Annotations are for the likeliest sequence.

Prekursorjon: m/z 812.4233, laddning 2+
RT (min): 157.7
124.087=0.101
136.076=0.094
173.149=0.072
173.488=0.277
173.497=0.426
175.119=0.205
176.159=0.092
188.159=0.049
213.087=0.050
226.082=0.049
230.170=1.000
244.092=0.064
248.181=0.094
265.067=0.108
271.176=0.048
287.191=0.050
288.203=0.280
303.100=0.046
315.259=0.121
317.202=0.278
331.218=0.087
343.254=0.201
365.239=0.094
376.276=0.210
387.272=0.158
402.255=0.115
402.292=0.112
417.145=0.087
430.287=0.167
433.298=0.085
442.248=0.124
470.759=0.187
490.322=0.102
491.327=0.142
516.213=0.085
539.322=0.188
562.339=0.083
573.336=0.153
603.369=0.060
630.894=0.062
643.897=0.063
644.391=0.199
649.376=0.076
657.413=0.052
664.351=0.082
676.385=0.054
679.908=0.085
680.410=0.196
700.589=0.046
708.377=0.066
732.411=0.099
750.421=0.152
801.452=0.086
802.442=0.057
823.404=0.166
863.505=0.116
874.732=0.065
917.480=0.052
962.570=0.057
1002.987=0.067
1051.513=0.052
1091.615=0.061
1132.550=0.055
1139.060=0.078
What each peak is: {"Y immonium": 136.076, "y1": 175.119, "intact tag": 230.170, "y2-NH3": 271.176, "y2": 288.203, "b1": 317.202, "y3": 387.272, "a2": 402.292, "b2": 430.287, "y5": 573.336, "b4": 708.377, "y7": 801.452, "b5": 823.404, "b7": 1051.513}
Candidates: {"(+229.16)-SIYDDIDADVLR": "99%"}
Calculated mass: 1622.8355 Da; Mass error: -2.1 ppm; Matched intensity: 35%; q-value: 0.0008; From protein: ATP synthase subunit gamma (ATP5C1, A0A0B8RW24); Location: 216-227; Organism: Sus scrofa; Observed mass: 1622.832 Da; Cleavage: one end was not made by the enzyme

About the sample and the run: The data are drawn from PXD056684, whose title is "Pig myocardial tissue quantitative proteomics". organism=Sus scrofa domesticus. Sample conditions: strain: Large White; material: myocardial tissue. Peptides were produced with trypsin as the protease. Note that the data were acquired on Orbitrap Fusion with HCD fragmentation.